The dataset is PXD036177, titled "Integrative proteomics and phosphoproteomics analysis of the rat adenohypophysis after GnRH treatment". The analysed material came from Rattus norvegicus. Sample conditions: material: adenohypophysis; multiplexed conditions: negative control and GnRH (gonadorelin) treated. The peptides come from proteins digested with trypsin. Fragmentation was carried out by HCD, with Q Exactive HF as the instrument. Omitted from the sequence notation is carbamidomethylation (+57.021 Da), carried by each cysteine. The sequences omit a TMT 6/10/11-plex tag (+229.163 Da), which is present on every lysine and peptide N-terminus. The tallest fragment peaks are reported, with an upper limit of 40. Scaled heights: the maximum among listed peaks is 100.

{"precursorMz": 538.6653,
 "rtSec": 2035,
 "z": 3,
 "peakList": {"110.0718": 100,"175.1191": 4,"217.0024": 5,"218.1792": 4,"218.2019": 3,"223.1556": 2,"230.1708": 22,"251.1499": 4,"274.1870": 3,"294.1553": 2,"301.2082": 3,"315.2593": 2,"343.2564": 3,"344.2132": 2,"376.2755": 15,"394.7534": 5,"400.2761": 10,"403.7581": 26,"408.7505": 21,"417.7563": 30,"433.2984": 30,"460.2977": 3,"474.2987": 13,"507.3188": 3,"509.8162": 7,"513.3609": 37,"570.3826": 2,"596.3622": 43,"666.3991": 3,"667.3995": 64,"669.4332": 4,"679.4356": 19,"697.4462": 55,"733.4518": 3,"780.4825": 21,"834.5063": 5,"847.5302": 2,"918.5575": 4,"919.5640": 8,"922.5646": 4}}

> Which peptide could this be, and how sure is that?
* AVIPSHLAYGK	near certain, 99%

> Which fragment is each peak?
| m/z | ion |
|---|---|
| 110.07 | immonium H |
| 223.16 | internal-HL-CO |
| 230.17 | cleaved tag |
| 251.15 | internal-HL |
| 301.21 | b1 |
| 376.28 | y1 |
| 400.28 | b2 |
| 408.75 | b6-H2O^2 |
| 417.76 | b6^2 |
| 433.30 | y2 |
| 474.30 | b7^2 |
| 509.82 | b8^2 |
| 513.36 | b3 |
| 596.36 | y3 |
| 667.40 | y4 |
| 679.44 | b5-H2O |
| 697.45 | b5 |
| 780.48 | y5 |
| 834.51 | b6 |

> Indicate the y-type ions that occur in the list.
y1, y2, y3, y4 and y5.

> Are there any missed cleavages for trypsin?
Zero.

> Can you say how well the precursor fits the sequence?
That is an error of +2.1 ppm, since the calculated m/z is 538.6642.

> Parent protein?
peptidylprolyl isomerase (Fkbp11, A6KCA2), residues 111 to 121.